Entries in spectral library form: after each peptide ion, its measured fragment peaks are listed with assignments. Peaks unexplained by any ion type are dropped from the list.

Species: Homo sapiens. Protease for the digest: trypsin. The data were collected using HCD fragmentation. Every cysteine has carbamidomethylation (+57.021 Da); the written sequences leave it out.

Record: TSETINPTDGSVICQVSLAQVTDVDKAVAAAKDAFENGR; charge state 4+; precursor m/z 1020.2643
120.081 13 imm. F
171.076 19 b2-H2O+
171.113 12 int AV
175.119 19 y1+
189.087 27 b2+
197.129 11 int TI-H2O
199.108 14 int PT
201.124 13 int SL
212.103 11 int NP
213.087 20 int ET-H2O
215.139 20 int TI
217.082 11 int SE
228.134 22 int IN
231.098 10 int ET
244.130 10 int DK
289.096 32 int CQ
300.119 52 b3-H2O+
314.133 16 int PTD
318.129 35 b3+
329.182 19 int TIN
346.183 21 y3+
359.156 11 int DGSV
371.155 10 int PTDG
388.163 12 int CQV
400.218 11 int SLAQ
401.166 100 b4-H2O+
402.177 13 int ICQ
419.177 71 b4+
428.176 12 int NPTD
458.189 22 int PTDGS
475.225 12 y4+
504.266 22 a5+
514.250 51 b5-H2O+
532.263 17 b5+
557.254 26 int PTDGSV
622.288 14 y5+
628.293 20 b6-H2O+
629.275 12 b6-NH3+
646.303 25 b6+
693.330 66 y6+
724.376 13 y14++
808.358 39 y7+
831.436 22 y16++
936.447 28 y8+
939.471 43 y18++
989.000 32 y19++
989.484 12 y9-H2O+
1007.489 30 y9+
1078.525 27 y10+
1088.546 42 y21++
1293.655 18 y25-NH3++
1319.664 43 y13+
Estimated probability: 99%

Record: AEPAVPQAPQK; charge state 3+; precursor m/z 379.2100
129.105 35 y1-H2O+
130.089 25 y1-NH3+
147.115 11 y1+
173.095 69 a2+
201.090 53 b2+
257.166 5 y2-H2O+
258.149 9 y2-NH3+
268.169 35 int PAV
275.176 6 y2+
297.161 9 int PQA
298.143 5 b3+
354.220 5 y3-H2O+
369.184 19 b4+
372.230 82 y3+
443.268 47 y4+
468.249 6 b5+
554.302 11 y5-NH3+
571.333 10 y5+
668.381 100 y6+
767.455 7 y7+
838.486 8 y8+
Estimated probability: 99%

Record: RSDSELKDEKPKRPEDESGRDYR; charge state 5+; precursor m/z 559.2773
175.119 12 y1+
217.082 7 int SE
338.182 98 y2+
359.168 24 b3+
377.186 20 y6++
416.190 4 int SGRD
441.707 31 y7++
446.199 16 b4+
457.223 6 b8-H2O++
466.228 17 b8++
530.749 5 b9++
535.598 37 y13+++
547.246 19 a5+
555.676 13 precursor-H2O^5
555.875 29 precursor-NH3^5
556.074 29 precursor-NH3^5 isotope
556.275 17 precursor-NH3^5 2nd isotope
556.475 9 precursor-NH3^5 3rd isotope
575.242 100 b5+
578.295 23 y14+++
594.796 6 b10++
609.305 10 y4+
612.269 9 y10++
621.310 31 y15+++
637.657 10 b16+++
659.653 84 y16+++
670.319 4 b6-H2O+
680.671 4 b17+++
688.327 39 b6+
702.351 28 y17+++
723.380 4 int PKRPED
740.046 4 y18+++
794.380 8 y13-NH3++
802.893 6 y13++
803.395 6 y13++ isotope
816.422 7 b7+
931.449 6 b8+
Estimated probability: 99%

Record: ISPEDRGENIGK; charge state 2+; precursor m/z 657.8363
129.102 27 y1-H2O+
130.086 16 y1-NH3+
147.113 28 y1+
173.129 43 a2+
186.124 14 y2-H2O+
187.108 5 y2-NH3+
199.108 3 int PE-CO
201.124 24 b2+
204.134 77 y2+
227.103 4 int PE
317.218 13 y3+
342.129 6 int PED
387.218 4 y7++
414.235 3 y4-NH3+
429.163 3 int SPED
431.262 7 y4+
444.730 7 y8++
548.774 4 y10-H2O++
549.268 15 y10-NH3++
557.778 100 y10++
592.289 7 y11-H2O++
592.784 5 y11-NH3++
599.315 4 y6-H2O+
601.294 54 y11++
617.325 4 y6+
648.831 5 precursor-H2O++
684.296 5 int PEDRGE
756.402 3 y7-NH3+
773.427 10 y7+
871.431 4 y8-NH3+
884.419 9 b8+
888.451 11 y8+
970.461 13 a9+
998.454 33 b9+
1017.496 9 y9+
1083.542 24 a10+
1096.535 5 y10-H2O+
1097.521 5 y10-NH3+
1098.526 5 y10-NH3+ isotope
1111.535 15 b10+
1114.548 80 y10+
1168.563 13 b11+
1183.571 4 y11-H2O+
1184.566 5 y11-H2O+ isotope
1201.580 23 y11+
Estimated probability: 99%

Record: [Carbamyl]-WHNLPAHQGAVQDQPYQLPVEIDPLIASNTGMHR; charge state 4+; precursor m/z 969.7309
183.149 11 int LP-CO
197.128 15 int PV
211.144 16 int LP
233.128 7 int PY-CO
261.122 8 int PY
312.177 9 y2+
326.170 46 int PVE
367.150 18 b2+
389.181 45 int QPY
437.201 7 y8++
439.254 19 int LPVE
481.193 21 b3+
493.743 11 y9++
500.239 10 y4+
502.264 19 int PYQL
554.281 63 int PVEID
578.273 15 b10++
594.277 38 b4+
598.812 62 y11++
601.283 11 y5+
627.809 15 b11++
656.326 11 y12++
691.837 14 b12++
709.675 9 b18+++
712.868 7 y13++
715.330 16 y6+
749.350 25 b13++
777.393 8 y14++
802.360 53 y7+
813.380 75 b14++
866.944 7 y16-NH3++
873.397 98 y8+
875.448 83 y16++
899.427 9 b7+
931.990 19 y17++
943.433 18 b16++
965.476 8 precursor-NH3++++
986.477 56 y9+
998.958 11 b17-NH3++
1007.469 50 b17++
1027.484 7 b8+
1064.011 65 b18++
1077.553 7 y19++
1126.078 39 y20++
1155.547 7 b10+
1181.599 8 y21-NH3++
1196.617 100 y11+
1226.601 15 b21++
1254.611 13 b11+
1311.645 43 y12+
1340.654 20 b23++
1424.727 17 y13+
1497.701 12 b13+
1553.773 11 y14+
1625.756 19 b14+
1749.893 35 y16+
Estimated probability: 99%

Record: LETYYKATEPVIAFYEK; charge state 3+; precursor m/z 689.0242
102.054 24 imm. E
120.080 29 imm. F
129.102 39 y1-H2O+
136.076 32 imm. Y
147.112 14 y1+
215.139 100 a2+
243.134 72 b2+
276.156 18 y2+
344.183 16 b3+
439.222 22 y3+
483.770 10 y8++
586.293 23 y4+
657.322 48 y5+
683.359 15 precursor-NH3+++
770.411 64 y6+
869.491 21 y7+
966.533 61 y8+
Estimated probability: 99%